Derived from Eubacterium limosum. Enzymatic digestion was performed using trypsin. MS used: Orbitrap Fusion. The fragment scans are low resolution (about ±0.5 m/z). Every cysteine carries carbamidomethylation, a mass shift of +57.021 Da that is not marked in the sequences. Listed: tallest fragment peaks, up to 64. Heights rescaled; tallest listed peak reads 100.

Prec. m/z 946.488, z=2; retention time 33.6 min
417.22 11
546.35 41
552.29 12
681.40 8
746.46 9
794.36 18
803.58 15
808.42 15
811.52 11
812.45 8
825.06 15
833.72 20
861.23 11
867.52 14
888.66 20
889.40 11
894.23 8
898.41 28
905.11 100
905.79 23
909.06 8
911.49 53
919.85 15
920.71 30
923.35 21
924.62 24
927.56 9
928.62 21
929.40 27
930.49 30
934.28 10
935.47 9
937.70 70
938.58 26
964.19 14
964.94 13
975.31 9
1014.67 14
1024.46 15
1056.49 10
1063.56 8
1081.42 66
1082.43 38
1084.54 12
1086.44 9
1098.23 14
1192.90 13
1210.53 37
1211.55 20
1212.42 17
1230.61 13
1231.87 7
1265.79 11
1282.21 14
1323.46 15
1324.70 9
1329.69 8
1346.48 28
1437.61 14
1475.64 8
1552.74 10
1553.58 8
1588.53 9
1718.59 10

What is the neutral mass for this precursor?
Computed: 1890.961 Da. Method: (m/z − 1.00728) × 2.

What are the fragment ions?
y3 +LER at 417.22 | y4 +E at 546.35 | y6 +YV at 808.42 | y7 +D at 923.35 | y8 +T at 1024.46 | y9 +G at 1081.42 | y10 +E at 1210.53 | y11 +L at 1323.46 | y12 +N at 1437.61 | y13 +D at 1552.74 | b7 at 811.52 | b10 +GTD at 1084.54 | b12 +YV at 1346.48 | b13 +E at 1475.64 | b14 +L at 1588.53 | y9-H2O at 1063.56 | b5-NH3 at 552.29 | b7-NH3 at 794.36 | b11-NH3 at 1230.61 | b12-NH3 at 1329.69 | prec-H2O^2+ at 937.70 | y9 M+1 at 1082.43 | y10 M+1 at 1211.55 | y13 M+1 at 1553.58

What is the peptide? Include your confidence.
IIIDNLEGTDYVELER
Posterior probability: 99%
Other contenders: none

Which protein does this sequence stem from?
Transcriptional regulator (B2M23_04030, A0AAC9QS59), residues 54 to 69; the same sequence is also encoded elsewhere (other genes: 1).

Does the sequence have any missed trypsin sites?
No missed sites.